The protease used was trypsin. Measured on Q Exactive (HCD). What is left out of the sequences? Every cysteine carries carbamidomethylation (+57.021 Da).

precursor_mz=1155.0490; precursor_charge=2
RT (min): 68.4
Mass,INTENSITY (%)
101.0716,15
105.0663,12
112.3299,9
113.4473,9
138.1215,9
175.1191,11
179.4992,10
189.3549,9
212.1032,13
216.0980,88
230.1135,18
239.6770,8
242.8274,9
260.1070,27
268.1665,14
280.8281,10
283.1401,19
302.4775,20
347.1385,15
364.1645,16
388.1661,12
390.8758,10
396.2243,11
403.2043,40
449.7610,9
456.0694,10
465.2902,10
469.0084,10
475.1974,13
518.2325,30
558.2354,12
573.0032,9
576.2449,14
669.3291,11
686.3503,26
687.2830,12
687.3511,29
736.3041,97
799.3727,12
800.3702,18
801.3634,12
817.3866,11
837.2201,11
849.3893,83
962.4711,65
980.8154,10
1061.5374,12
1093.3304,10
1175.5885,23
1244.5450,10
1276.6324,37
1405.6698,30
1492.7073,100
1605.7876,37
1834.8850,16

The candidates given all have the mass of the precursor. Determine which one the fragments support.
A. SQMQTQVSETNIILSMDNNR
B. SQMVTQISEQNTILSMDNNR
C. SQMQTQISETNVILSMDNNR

The peptide is SQMQTQISETNVILSMDNNR (C). Matched b and y ions by option: 12 for A, 8 for B and 18 for C.

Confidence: almost certain, 99%
Fragment annotation: imm Q = 101.0716, y1 = 175.1191, internal-QT-18 = 212.1032, b2 = 216.0980, internal-QT = 230.1135, internal-QM = 260.1070, b3 = 347.1385, internal-QMQ = 388.1661, y3 = 403.2043, b4 = 475.1974, y4 = 518.2325, b5-18 = 558.2354, b5 = 576.2449, b6-17 = 687.2830, y6 = 736.3041, b7-18 = 799.3727, b7 = 817.3866, y7 = 849.3893, y8 = 962.4711, y9 = 1061.5374, y10 = 1175.5885, y11 = 1276.6324, y12 = 1405.6698, y13 = 1492.7073, y14 = 1605.7876, y16 = 1834.8850